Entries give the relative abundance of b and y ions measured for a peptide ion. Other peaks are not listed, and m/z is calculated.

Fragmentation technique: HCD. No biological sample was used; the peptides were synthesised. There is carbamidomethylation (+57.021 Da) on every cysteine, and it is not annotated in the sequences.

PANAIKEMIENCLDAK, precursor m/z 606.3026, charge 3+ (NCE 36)
{147.113, 100} y1;
{169.097, 69} b2;
{218.150, 78} y2;
{283.140, 46} b3;
{333.177, 36} y3;
{354.177, 93} b4;
{362.703, 11} b7++;
{446.261, 25} y4;
{467.261, 32} b5;
{606.292, 42} y5;
{675.823, 26} y11++;
{720.334, 43} y6;
{724.399, 25} b7;
{849.377, 69} y7;
{855.439, 25} b8;
{962.461, 38} y8;
{1093.502, 35} y9;
{1222.544, 30} y10;
{1350.639, 15} y11

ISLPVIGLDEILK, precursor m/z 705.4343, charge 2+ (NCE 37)
{147.113, 13} y1;
{201.123, 37} b2;
{260.197, 21} y2;
{314.207, 2} b3;
{373.281, 14} y3;
{394.232, 1} y7++;
{411.260, 2} b4;
{450.774, 1} y8++;
{502.324, 23} y4;
{510.329, 3} b5;
{548.834, 14} y10++;
{617.350, 19} y5;
{730.435, 11} y6;
{787.456, 83} y7;
{900.540, 100} y8;
{999.608, 27} y9;
{1096.661, 59} y10;
{1209.745, 2} y11;
{1296.777, 3} y12

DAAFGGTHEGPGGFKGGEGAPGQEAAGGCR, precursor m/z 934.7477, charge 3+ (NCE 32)
{175.119, 5} y1;
{187.071, 54} b2;
{258.108, 64} b3;
{296.137, 1} y6++;
{335.150, 2} y2;
{392.171, 4} y3;
{405.177, 5} b4;
{424.688, 1} y8++;
{449.193, 15} y4;
{462.198, 3} b5;
{501.725, 47} y10++;
{519.220, 2} b6;
{520.230, 14} y5;
{537.243, 4} y11++;
{591.267, 22} y6;
{620.267, 2} b7;
{630.275, 1} y13++;
{687.297, 1} y15++;
{715.328, 1} b15++;
{720.309, 15} y7;
{743.839, 5} b16++;
{751.344, 11} y16++;
{757.326, 9} b8;
{772.350, 8} b17++;
{824.878, 1} y17++;
{836.871, 4} b18++;
{848.368, 6} y8;
{853.389, 2} y18++;
{865.382, 1} b19++;
{881.900, 1} y19++;
{886.369, 12} b9;
{900.900, 7} b20++;
{905.389, 14} y9;
{930.426, 6} y20++;
{943.390, 9} b10;
{949.427, 1} b21++;
{958.937, 17} y21++;
{977.938, 1} b22++;
{1002.442, 100} y10;
{1023.458, 6} y22++;
{1040.443, 1} b11;
{1041.967, 1} b23++;
{1073.479, 7} y11;
{1091.988, 8} y23++;
{1097.465, 3} b12;
{1106.488, 1} b24++;
{1130.501, 18} y12;
{1142.512, 3} y24++;
{1154.486, 6} b13;
{1171.022, 4} y25++;
{1199.533, 15} y26++;
{1259.543, 3} y13;
{1273.067, 7} y27++;
{1301.555, 9} b14;
{1308.586, 2} y28++;
{1316.565, 6} y14;
{1373.586, 19} y15;
{1429.650, 2} b15;
{1501.681, 2} y16;
{1543.692, 2} b17;
{1800.794, 2} b20;
{1916.867, 1} y21

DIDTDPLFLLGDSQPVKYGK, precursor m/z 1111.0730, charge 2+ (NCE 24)
{204.134, 10} y2;
{229.118, 13} b2;
{367.198, 19} y3;
{495.293, 15} y4;
{691.414, 21} y6;
{770.357, 12} b7;
{831.467, 100} y15++;
{906.504, 23} y8;
{917.425, 17} b8;
{939.504, 10} y17++;
{997.017, 16} y18++;
{1030.509, 14} b9;
{1053.560, 12} y19++;
{1078.553, 47} y10;
{1143.593, 12} b10;
{1191.637, 28} y11;
{1304.721, 23} y12;
{1451.789, 11} y13;
{1661.926, 19} y15

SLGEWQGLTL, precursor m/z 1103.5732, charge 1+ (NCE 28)
{201.123, 13} b2;
{233.150, 14} y2;
{258.145, 14} b3;
{346.234, 3} y3;
{387.187, 71} b4;
{403.255, 3} y4;
{531.314, 69} y5;
{573.267, 75} b5;
{701.325, 86} b6;
{717.393, 46} y6;
{758.347, 79} b7;
{846.436, 2} y7;
{871.431, 100} b8;
{903.457, 6} y8;
{972.479, 44} b9

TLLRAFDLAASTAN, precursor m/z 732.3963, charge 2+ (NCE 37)
{133.061, 41} y1;
{204.098, 28} y2;
{215.139, 10} b2;
{305.146, 5} y3;
{328.223, 1} b3;
{392.178, 3} y4;
{409.232, 13} b7++;
{463.215, 1} y5;
{465.774, 21} b8++;
{484.324, 8} b4;
{501.293, 11} b9++;
{536.811, 2} b10++;
{555.361, 5} b5;
{702.430, 6} b6;
{817.457, 100} b7;
{930.541, 56} b8;
{1001.578, 58} b9;
{1072.615, 24} b10;
{1159.647, 7} b11;
{1249.654, 1} y12;
{1260.695, 3} b12;
{1331.732, 2} b13

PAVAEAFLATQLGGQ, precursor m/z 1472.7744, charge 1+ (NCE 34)
{147.076, 4} y1;
{169.097, 44} b2;
{204.098, 4} y2;
{261.119, 6} y3;
{268.166, 71} b3;
{339.203, 53} b4;
{468.245, 60} b5;
{539.282, 100} b6;
{603.310, 16} y6;
{686.351, 87} b7;
{799.435, 38} b8;
{870.472, 19} b9;
{971.520, 7} b10;
{1212.662, 2} b12

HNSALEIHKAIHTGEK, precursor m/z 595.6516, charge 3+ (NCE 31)
{147.113, 38} y1;
{252.109, 66} b2;
{333.177, 13} y3;
{434.225, 28} y4;
{510.783, 48} y9++;
{515.775, 48} b9++;
{523.262, 11} b5;
{567.325, 34} y10++;
{571.283, 25} y5;
{607.836, 9} b11++;
{652.305, 47} b6;
{676.365, 8} b12++;
{684.367, 23} y6;
{755.400, 89} b14++;
{755.405, 89} y7;
{765.389, 57} b7;
{767.423, 95} y14++;
{824.444, 100} y15++;
{883.500, 63} y8;
{1020.559, 12} y9

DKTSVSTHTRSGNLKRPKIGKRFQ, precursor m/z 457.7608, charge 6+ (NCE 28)
{147.076, 50} y1;
{173.092, 3} b3++;
{244.129, 26} b2;
{318.185, 4} y5++;
{345.177, 19} b3;
{374.727, 6} y6++;
{432.209, 100} b4;
{450.246, 12} y3;
{487.301, 20} y8++;
{531.277, 20} b5;
{578.341, 76} y4;
{629.378, 57} y16+++;
{635.362, 13} y5;
{675.064, 54} y17+++;
{708.747, 14} y18+++;
{737.758, 27} y19+++